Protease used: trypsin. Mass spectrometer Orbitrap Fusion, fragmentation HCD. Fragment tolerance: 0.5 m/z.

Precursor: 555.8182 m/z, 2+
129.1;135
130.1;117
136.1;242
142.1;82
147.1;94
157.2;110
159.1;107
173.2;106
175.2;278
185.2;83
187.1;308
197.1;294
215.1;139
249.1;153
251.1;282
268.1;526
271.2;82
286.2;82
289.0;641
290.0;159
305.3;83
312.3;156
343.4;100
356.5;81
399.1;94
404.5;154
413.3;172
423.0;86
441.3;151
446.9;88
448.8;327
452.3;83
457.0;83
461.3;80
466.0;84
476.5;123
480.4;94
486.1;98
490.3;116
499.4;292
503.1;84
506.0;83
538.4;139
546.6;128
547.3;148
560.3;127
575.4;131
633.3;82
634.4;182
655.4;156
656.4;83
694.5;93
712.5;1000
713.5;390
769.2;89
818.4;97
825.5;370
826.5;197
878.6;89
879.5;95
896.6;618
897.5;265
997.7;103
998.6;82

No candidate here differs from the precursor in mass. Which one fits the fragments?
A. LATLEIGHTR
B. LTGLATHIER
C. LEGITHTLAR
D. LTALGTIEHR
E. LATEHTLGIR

D.

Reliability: 99%
Peak labels: 175.2 -> y1 +R, 312.3 -> y2 +H, 441.3 -> y3 +E, 655.4 -> y5 +TI, 712.5 -> y6 +G, 825.5 -> y7 +L, 413.3 -> y7^2, 896.6 -> y8 +A, 448.8 -> y8^2, 997.7 -> y9 +T, 499.4 -> y9^2, 215.1 -> b2 +LT, 286.2 -> b3 +A, 157.2 -> y1-H2O, 694.5 -> y6-H2O, 878.6 -> y8-H2O, 879.5 -> y8-NH3, 197.1 -> b2-H2O, 268.1 -> b3-H2O, 187.1 -> a2, 656.4 -> y5+i, 713.5 -> y6+i, 826.5 -> y7+i, 897.5 -> y8+i, 998.6 -> y9+i